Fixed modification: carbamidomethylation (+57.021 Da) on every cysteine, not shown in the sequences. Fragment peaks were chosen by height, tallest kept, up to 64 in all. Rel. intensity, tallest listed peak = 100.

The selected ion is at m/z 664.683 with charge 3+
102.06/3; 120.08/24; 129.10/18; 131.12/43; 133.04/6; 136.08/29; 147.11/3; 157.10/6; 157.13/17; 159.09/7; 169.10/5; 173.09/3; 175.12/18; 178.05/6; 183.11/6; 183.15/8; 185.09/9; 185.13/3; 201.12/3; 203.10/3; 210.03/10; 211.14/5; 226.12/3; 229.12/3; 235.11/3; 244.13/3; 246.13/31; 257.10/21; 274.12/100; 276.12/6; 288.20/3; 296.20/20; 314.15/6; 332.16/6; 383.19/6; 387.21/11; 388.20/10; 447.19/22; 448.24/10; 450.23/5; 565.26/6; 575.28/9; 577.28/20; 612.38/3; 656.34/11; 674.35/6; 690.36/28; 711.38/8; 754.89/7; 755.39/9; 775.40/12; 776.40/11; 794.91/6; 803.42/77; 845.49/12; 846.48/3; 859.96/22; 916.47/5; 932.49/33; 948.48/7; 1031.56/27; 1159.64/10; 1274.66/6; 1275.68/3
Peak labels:
  274.12 b2+
  803.42 y13++
  932.49 y7+
  246.13 a2+
  690.36 y5+
  1031.56 y8+
  120.08 imm. F
  859.96 y14++
  447.19 int PSFD
  577.28 y4+
  175.12 y1+
  387.21 b3+
  1159.64 y9+
  448.24 y3+
  185.09 int PS
  575.28 int PSFDK
  755.39 y12++ isotope
  711.38 y11++
  183.15 int LP-CO
  754.89 y12++
  133.04 imm. C(cam)
  314.15 int PSF-H2O
  332.16 int PSF
  794.91 y13-NH3++
  674.35 int PSFDKV
  157.10 int PS-CO
  211.14 int LP
  102.06 imm. E
  201.12 int VE-CO
  244.13 int DK
  235.11 int SF
  288.20 y2+
  229.12 int VE
Interpretation: LCLPSFDKVELLECIR (prob. 0.99)
PTMs: only the fixed ones
Bonds covered: 12 of 15
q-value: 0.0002
Protein: Branched-chain-amino-acid aminotransferase (BCAT2, A0ABI8AA92)
Species: Felis catus

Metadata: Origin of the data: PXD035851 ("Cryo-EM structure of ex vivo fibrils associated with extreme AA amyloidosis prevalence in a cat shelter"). The sample was sourced from Felis catus. Sample details: strain: domestic short hair; material: kidney; health: AA amyloidosis with renal failure; setting: animal shelter. The digestion used trypsin. Fragmentation: HCD; instrument: Q Exactive.